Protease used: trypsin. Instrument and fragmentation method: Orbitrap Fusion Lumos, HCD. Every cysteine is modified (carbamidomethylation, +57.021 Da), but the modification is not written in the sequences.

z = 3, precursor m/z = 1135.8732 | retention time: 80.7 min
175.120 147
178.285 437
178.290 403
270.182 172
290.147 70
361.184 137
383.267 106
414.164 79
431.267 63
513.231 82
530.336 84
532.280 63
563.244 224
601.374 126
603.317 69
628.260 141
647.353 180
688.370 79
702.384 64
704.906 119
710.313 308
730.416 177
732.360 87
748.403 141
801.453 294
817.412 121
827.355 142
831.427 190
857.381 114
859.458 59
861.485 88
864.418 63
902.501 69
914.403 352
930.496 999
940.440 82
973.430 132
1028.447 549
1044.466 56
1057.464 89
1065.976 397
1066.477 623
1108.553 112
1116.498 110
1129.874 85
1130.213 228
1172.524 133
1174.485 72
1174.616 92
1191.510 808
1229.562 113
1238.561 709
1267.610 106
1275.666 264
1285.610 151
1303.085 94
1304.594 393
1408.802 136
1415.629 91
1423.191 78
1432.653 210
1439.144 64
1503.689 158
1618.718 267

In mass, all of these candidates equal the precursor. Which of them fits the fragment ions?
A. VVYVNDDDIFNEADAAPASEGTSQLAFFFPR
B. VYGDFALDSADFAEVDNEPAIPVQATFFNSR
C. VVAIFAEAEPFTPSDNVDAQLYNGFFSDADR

VVAIFAEAEPFTPSDNVDAQLYNGFFSDADR, listed as C.

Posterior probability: 99%
Assigned peaks: 175.120 y1+, 270.182 b3+, 290.147 y2+, 361.184 y3+, 383.267 b4+, 414.164 int. PSDN, 431.267 int. VAIF, 513.231 int. PSDNV, 530.336 b5+, 563.244 y5+, 601.374 b6+, 628.260 int. PSDNVD, 710.313 y6+, 730.416 b7+, 801.453 b8+, 857.381 y7+, 902.501 a9+, 914.403 y8+, 930.496 b9+, 1028.447 y9+, 1057.464 y19-NH3++, 1065.976 y19++, 1066.477 y19++ M+1, 1116.498 y20++, 1129.874 prec-H2O+++, 1130.213 prec-H2O+++ M+1, 1174.485 y10-NH3+, 1174.616 b11+, 1191.510 y10+, 1229.562 y22-H2O++, 1238.561 y22++, 1275.666 b12+, 1303.085 y23++, 1304.594 y11+, 1415.629 y12-NH3+, 1432.653 y12+, 1503.689 y13+, 1618.718 y14+